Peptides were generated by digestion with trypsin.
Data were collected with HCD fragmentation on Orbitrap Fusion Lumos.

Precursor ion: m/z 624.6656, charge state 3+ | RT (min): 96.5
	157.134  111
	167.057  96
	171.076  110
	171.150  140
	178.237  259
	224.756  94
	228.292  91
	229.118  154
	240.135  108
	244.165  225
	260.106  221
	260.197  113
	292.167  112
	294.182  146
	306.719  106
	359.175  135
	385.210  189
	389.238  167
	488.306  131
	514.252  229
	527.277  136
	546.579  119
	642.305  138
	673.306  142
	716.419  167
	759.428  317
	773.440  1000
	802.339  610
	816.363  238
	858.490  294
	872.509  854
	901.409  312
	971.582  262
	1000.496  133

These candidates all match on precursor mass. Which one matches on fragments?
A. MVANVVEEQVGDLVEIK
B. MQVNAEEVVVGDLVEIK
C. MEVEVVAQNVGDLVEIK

B

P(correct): 99%
Ion assignments:
229.118,internal EV
260.106,b2
260.197,y2
359.175,b3
385.210,internal VGDL
389.238,y3
488.306,y4
716.419,y6
773.440,y7
802.339,b7
872.509,y8
901.409,b8
971.582,y9